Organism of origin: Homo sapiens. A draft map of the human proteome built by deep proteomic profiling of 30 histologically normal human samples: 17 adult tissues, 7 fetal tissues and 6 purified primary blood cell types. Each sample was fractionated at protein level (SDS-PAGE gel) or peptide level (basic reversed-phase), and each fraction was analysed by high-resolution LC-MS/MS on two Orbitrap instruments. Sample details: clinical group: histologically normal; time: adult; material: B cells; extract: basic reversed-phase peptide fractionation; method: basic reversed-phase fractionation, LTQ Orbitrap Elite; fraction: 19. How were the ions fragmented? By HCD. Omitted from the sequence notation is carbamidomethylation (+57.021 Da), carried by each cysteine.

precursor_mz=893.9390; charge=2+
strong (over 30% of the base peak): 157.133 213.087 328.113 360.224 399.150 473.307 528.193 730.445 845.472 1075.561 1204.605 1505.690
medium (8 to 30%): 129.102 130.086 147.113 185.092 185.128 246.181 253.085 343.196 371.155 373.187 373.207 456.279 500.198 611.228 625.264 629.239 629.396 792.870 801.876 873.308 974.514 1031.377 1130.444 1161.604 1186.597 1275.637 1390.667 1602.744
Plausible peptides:
* ALPDDAETEDTGVLNVK (99%)
PTMs: none | Chemical formula: C75H123N19O31 | Calculated mass: 1785.8632 Da | Precursor mass error: +0.1 ppm | Source protein: U3 small nucleolar ribonucleoprotein protein MPP10 (MPHOSPH10, O00566) | Taxon: Homo sapiens | Measured neutral mass: 1785.863 Da
Annotated peaks: 328.113 int PDD, 1075.561 y10, 399.150 int PDDA, 528.193 int PDDAE, 1204.605 y11, 730.445 y7, 845.472 y8, 473.307 y4, 360.224 y3, 157.133 a2, 213.087 int PD, 1505.690 y14, 974.514 y9, 801.876 y15++, 1390.667 y13, 1275.637 y12, 129.102 y1-H2O, 185.092 int PD-CO, 629.396 y6, 1602.744 y15, 246.181 y2, 147.113 y1, 343.196 y3-NH3, 1186.597 y11-H2O, 629.239 int PDDAET, 185.128 b2, 792.870 y15-H2O++, 456.279 y4-NH3, 130.086 y1-NH3